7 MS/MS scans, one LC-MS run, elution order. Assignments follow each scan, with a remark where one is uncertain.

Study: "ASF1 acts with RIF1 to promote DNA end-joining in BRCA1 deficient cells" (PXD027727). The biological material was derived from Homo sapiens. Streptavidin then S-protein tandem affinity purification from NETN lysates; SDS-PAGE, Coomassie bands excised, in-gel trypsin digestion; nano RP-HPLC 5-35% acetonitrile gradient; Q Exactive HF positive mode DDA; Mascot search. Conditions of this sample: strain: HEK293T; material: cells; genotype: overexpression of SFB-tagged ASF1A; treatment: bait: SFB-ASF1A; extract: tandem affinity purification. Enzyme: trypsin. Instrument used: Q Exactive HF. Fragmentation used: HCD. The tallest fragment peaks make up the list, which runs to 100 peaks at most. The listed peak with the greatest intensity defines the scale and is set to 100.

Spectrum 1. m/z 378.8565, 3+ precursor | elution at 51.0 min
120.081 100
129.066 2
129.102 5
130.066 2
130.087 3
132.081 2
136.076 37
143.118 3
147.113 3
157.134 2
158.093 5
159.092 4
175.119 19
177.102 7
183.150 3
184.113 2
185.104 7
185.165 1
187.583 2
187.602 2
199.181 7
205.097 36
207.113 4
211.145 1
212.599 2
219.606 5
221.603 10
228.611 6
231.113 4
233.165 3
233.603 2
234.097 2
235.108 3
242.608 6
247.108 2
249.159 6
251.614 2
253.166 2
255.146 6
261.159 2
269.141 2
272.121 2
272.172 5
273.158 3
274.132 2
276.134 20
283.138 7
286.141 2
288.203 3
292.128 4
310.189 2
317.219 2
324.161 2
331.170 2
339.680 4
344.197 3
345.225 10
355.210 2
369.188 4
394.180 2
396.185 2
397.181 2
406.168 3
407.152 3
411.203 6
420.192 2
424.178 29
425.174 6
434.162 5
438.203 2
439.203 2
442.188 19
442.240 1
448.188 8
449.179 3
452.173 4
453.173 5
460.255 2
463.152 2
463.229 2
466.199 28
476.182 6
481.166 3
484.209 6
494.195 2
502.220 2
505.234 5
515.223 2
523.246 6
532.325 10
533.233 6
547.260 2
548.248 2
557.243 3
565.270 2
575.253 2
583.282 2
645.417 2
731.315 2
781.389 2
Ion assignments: y1 +R at 175.119 | y2 +L at 288.203 | y3 +G at 345.225 | y4 +D[+23.9581] at 484.209 | y4++ at 242.608 | y5 +V at 583.282 | b2 +FG at 205.097 | b3 +A at 276.134 | b4 +Y at 439.203 | y1-NH3 at 158.093 | y4-H2O at 466.199 | y4-H2O++ at 233.603 | y4-NH3++ at 234.097 | y5-H2O at 565.270 | y5-H2O++ at 283.138 | y6-H2O++ at 339.680 | a2 at 177.102 | a4 at 411.203 | internal GA at 129.066 | internal AY-CO at 207.113 | internal AY at 235.108 | internal GAY at 292.128 | immonium F at 120.081 | immonium Y at 136.076
Top hit: FGAYIVDGLR with an aluminium ion in place of three protons (+23.958 Da); the site is not settled
Estimated probability: 90%

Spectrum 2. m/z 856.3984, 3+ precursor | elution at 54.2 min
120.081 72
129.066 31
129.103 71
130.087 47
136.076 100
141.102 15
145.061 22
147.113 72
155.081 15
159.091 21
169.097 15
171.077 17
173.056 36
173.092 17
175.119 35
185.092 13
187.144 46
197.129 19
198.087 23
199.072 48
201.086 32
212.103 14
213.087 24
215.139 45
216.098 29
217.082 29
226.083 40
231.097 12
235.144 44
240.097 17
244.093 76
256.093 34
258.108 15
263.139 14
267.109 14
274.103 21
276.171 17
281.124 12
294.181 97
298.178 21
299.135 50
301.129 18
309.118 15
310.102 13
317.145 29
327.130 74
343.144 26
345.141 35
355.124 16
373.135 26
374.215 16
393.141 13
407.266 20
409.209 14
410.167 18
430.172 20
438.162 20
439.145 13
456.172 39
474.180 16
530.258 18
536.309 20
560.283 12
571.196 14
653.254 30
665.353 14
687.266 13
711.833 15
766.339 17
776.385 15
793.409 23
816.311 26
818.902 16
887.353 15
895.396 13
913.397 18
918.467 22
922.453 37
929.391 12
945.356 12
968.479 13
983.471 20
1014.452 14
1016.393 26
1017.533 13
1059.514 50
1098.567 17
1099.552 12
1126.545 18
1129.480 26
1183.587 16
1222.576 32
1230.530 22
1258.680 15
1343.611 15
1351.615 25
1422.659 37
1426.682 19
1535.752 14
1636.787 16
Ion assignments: y1 +K at 147.113 | y2 +F at 294.181 | y3 +I at 407.266 | y4 +E at 536.309 | y5 +E at 665.353 | y6 +Q at 793.409 | y7 +E at 922.453 | y8 +H at 1059.514 | y8++ at 530.258 | y9 +Y at 1222.576 | y10 +E at 1351.615 | y11 +A at 1422.659 | y11++ at 711.833 | y12 +L at 1535.752 | y13 +T at 1636.787 | y13++ at 818.902 | b2 +TN[+0.9840] at 217.082 | b3 +G at 274.103 | b4 +A at 345.141 | b5 +E at 474.180 | y1-H2O at 129.103 | y1-NH3 at 130.087 | y2-H2O at 276.171 | y6-NH3 at 776.385 | b2-H2O at 199.072 | b3-H2O at 256.093 | b4-H2O at 327.130 | b5-H2O at 456.172 | b6-NH3 at 571.196 | b9-H2O at 913.397 | a4 at 317.145 | internal GA at 129.066 | internal N[+0.9840]G-CO at 145.061 | internal N[+0.9840]G at 173.056 | internal AE-CO at 173.092 | internal TL-CO at 187.144 | internal TL-H2O at 197.129 | internal AE at 201.086 | internal ET-H2O at 213.087 | internal TL at 215.139 | internal EN-CO at 216.098 | internal EN-H2O at 226.083 | internal ET at 231.097 | internal EQ-H2O at 240.097 | internal EN at 244.093 | internal EQ at 258.108 | internal HE at 267.109 | internal YH at 301.129 | internal ENE-H2O at 355.124 | internal ENE at 373.135 | internal EYH at 430.172 | immonium F at 120.081 | immonium Y at 136.076
Top hit: TN[+0.9840]GAENETLTLAEYHEQEEIFK
Estimated probability: 95%

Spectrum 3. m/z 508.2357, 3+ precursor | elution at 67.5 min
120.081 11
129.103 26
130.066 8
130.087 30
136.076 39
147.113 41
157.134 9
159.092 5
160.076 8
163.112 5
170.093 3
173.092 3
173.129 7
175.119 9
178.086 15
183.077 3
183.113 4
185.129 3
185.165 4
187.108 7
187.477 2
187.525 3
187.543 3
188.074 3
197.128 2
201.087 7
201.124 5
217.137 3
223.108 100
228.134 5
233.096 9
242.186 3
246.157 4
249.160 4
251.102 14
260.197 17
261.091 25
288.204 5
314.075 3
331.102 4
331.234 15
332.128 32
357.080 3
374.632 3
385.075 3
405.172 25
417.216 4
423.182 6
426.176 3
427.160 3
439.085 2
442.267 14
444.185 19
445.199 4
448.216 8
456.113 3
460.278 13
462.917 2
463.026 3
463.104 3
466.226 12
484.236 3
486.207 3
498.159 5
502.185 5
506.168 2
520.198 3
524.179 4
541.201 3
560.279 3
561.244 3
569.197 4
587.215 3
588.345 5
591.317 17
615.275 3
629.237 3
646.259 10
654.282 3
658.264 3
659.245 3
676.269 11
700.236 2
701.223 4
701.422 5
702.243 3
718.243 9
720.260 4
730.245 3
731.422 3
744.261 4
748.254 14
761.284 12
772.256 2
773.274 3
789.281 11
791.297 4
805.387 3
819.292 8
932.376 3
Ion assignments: y1 +K at 147.113 | y2 +I at 260.197 | y3 +A at 331.234 | y4 +E at 460.278 | y5 +M at 591.317 | b2 +SY at 251.102 | b6 at 748.254 | b7 +A at 819.292 | b8 +I at 932.376 | y1-H2O at 129.103 | y1-NH3 at 130.087 | y2-H2O at 242.186 | y4-H2O at 442.267 | b6-H2O at 730.245 | a2 at 223.108 | a6 at 720.260 | a7 at 791.297 | internal AI-CO at 157.134 | internal EA-CO at 173.092 | internal EA-H2O at 183.077 | internal AI at 185.129 | internal EA at 201.087 | internal LN at 228.134 | internal ME-CO at 233.096 | internal ME at 261.091 | internal MEA at 332.128 | internal NMD[+23.9581] at 385.075 | internal NMD[+23.9581]A at 456.113 | internal LNMD[+23.9581] at 498.159 | immonium Y at 136.076
Top hit: SYLNMDAIMEAIK and an aluminium ion in place of three protons (+23.958 Da), position not fixed by the fragments
Estimated probability: 90%

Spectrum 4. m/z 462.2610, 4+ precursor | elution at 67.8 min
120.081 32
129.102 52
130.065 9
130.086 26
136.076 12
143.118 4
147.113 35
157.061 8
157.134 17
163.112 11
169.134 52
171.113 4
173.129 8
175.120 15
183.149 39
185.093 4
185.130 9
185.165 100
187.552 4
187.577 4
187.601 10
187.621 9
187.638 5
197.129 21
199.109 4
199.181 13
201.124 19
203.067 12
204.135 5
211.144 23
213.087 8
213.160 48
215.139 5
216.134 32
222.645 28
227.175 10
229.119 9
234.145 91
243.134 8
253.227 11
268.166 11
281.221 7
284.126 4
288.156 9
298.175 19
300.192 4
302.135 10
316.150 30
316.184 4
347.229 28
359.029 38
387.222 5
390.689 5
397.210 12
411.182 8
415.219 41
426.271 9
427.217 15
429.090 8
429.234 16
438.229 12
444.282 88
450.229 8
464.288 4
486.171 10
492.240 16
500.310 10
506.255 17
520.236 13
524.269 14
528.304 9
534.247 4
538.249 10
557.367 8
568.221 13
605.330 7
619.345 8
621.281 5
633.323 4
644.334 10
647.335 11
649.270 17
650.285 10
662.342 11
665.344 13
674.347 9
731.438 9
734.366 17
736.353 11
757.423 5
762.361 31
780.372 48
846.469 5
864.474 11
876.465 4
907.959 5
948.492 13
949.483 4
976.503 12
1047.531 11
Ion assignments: y1 +K at 147.113 | y2 +S at 234.145 | y3 +L at 347.229 | y4 +P at 444.282 | y4++ at 222.645 | y5 +I at 557.367 | b2 +LV at 213.160 | b3 +S at 300.192 | b4 +D at 415.219 | b5 +I at 528.304 | b7 +ID[+23.9581] at 780.372 | b10 +PVA at 1047.531 | y1-H2O at 129.102 | y1-NH3 at 130.086 | y2-H2O at 216.134 | y4-H2O at 426.271 | b4-H2O at 397.210 | b7-H2O at 762.361 | a2 at 185.165 | a4 at 387.222 | a5 at 500.310 | internal VA-CO at 143.118 | internal AL-CO at 157.134 | internal PV-CO at 169.134 | internal VA at 171.113 | internal LS-CO at 173.129 | internal IP-CO at 183.149 | internal AL at 185.130 | internal PV at 197.129 | internal II-CO at 199.181 | internal LS at 201.124 | internal SD at 203.067 | internal IP at 211.144 | internal LE-CO at 215.139 | internal II at 227.175 | internal DI at 229.119 | internal LE at 243.134 | internal PVA at 268.166 | internal VSD-H2O at 284.126 | internal PLS at 298.175 | internal VSD at 302.135 | internal SDI at 316.150 | internal SDII at 429.234
Top hit: LVSDIIDPVALEIPLSK with an aluminium ion in place of three protons (+23.958 Da); the site is not settled
Estimated probability: 90%

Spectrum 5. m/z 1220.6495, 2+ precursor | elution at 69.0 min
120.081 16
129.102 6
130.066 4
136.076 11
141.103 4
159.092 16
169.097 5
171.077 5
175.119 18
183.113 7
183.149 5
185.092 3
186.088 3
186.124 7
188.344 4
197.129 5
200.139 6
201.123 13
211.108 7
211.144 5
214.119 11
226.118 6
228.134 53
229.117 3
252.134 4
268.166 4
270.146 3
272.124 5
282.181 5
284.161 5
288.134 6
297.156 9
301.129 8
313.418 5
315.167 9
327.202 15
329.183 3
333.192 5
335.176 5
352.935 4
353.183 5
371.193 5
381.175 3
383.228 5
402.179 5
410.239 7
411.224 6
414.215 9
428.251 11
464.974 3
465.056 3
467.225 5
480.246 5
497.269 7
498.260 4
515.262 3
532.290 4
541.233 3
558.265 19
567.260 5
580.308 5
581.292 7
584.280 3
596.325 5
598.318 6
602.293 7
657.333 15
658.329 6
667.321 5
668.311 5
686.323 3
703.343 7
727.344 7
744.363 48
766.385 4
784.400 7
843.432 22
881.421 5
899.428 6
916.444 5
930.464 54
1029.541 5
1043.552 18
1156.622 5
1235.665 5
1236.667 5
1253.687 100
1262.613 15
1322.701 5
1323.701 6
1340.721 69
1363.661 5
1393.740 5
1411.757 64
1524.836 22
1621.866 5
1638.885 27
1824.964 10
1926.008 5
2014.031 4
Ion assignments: y1 +R at 175.119 | y5 at 558.265 | y6 +V at 657.333 | y7 +S at 744.363 | y8 +V at 843.432 | y9 +S at 930.464 | y10 +L at 1043.552 | y12 +PL at 1253.687 | y13 +S at 1340.721 | y14 +A at 1411.757 | y15 +L at 1524.836 | y16 +N at 1638.885 | y17 +W at 1824.964 | y18 +T at 1926.008 | b2 +LN at 228.134 | b3 +V at 327.202 | b4 +T at 428.251 | b9 at 1029.541 | y5-NH3 at 541.233 | y7-NH3 at 727.344 | y12-H2O at 1235.665 | y12-NH3 at 1236.667 | y13-H2O at 1322.701 | y13-NH3 at 1323.701 | y14-H2O at 1393.740 | y16-NH3 at 1621.866 | b2-NH3 at 211.108 | b4-H2O at 410.239 | b4-NH3 at 411.224 | b5-H2O at 497.269 | b5-NH3 at 498.260 | b6-H2O at 598.318 | b7-H2O at 784.400 | b8-NH3 at 899.428 | a2 at 200.139 | internal VT-H2O at 183.113 | internal PL-CO at 183.149 | internal SP at 185.092 | internal NV-CO at 186.124 | internal VT at 201.123 | internal PL at 211.144 | internal NV at 214.119 | internal TW at 288.134 | internal NVT-H2O at 297.156 | internal WN at 301.129 | internal NVT at 315.167 | internal TWN at 402.179 | internal WNL at 414.215 | internal TWNL at 515.262 | immonium W at 159.092
Top hit: LNVTSTWNLASPLLSVSVD[-18.0106]GTQR
Estimated probability: 60%
Competing matches: LNVTSTWNLASPLLSVSVDGT[-18.0106]QR (25%)
The site of the modification is ambiguous.

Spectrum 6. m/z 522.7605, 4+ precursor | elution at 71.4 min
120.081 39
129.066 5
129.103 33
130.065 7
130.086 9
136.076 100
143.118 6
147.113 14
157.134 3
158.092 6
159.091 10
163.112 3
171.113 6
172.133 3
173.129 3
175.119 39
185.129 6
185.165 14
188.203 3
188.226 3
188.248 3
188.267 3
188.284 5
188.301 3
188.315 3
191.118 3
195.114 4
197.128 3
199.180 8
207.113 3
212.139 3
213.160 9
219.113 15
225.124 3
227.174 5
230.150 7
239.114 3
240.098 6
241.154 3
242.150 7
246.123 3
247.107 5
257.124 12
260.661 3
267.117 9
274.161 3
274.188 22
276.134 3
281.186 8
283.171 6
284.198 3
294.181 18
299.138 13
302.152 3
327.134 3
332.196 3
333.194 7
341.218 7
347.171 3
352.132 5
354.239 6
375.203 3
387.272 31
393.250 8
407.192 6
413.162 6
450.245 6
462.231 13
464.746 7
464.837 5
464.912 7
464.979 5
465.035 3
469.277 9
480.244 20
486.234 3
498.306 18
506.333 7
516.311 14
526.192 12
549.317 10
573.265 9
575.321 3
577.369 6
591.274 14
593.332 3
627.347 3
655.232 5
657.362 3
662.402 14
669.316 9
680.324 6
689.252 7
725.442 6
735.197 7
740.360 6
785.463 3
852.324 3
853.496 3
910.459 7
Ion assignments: y1 +R at 175.119 | y2 +V at 274.188 | y3 +L at 387.272 | y4 +E at 516.311 | y5 +E[+23.9581] at 669.316 | y6 +A at 740.360 | y8 +GL at 910.459 | b2 +TK at 230.150 | b4 +YS at 480.244 | b5 +L at 593.332 | y1-NH3 at 158.092 | y4-H2O at 498.306 | b2-H2O at 212.139 | b3-H2O at 375.203 | b4-H2O at 462.231 | b5-H2O at 575.321 | internal GLA at 242.150 | internal MGL at 302.152 | internal YMG at 352.132 | immonium Y at 136.076
Top hit: TKYSLQYYMGLAEELVR with an aluminium ion in place of three protons (+23.958 Da) (unlocalised)
Estimated probability: 90%

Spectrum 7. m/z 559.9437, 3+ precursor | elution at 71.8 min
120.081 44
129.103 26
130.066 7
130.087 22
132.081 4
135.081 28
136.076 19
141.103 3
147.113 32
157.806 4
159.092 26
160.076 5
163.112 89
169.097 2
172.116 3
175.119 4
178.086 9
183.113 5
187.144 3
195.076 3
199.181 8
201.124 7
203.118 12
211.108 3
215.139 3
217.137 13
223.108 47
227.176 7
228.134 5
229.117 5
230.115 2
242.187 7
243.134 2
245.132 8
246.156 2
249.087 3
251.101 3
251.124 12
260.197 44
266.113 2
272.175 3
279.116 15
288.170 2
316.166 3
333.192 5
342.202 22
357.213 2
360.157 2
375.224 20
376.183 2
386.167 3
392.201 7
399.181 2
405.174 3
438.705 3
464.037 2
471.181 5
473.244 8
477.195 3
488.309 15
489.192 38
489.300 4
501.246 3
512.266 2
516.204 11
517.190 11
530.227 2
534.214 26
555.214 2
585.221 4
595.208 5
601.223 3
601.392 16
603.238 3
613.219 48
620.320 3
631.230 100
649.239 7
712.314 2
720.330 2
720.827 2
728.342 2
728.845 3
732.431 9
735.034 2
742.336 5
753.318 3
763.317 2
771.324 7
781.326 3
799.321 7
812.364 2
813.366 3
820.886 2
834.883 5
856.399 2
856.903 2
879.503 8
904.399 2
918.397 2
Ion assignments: y1 +K at 147.113 | y2 +L at 260.197 | y3 +D at 375.224 | y4 +L at 488.309 | y5 +L at 601.392 | y6 +M at 732.431 | y7 +F at 879.503 | b2 +SY at 251.101 | b4 +LE[+23.9581] at 517.190 | b5 +N at 631.230 | b7 +PA at 799.321 | y1-H2O at 129.103 | y1-NH3 at 130.087 | y2-H2O at 242.187 | y3-H2O at 357.213 | b5-H2O at 613.219 | a2 at 223.108 | a4 at 489.192 | a5 at 603.238 | a7 at 771.324 | internal PA-CO at 141.103 | internal PA at 169.097 | internal LL-CO at 199.181 | internal LD-CO at 201.124 | internal ML-CO at 217.137 | internal LL at 227.176 | internal LD at 229.117 | internal ML at 245.132 | internal FM-CO at 251.124 | internal FM at 279.116 | internal PAF at 316.166 | internal LLD at 342.202 | internal FML at 392.201 | internal MLLD at 473.244 | immonium F at 120.081 | immonium Y at 136.076
Top hit: SYLENPAFMLLDLK plus an aluminium ion in place of three protons (+23.958 Da), site not determined
Estimated probability: 90%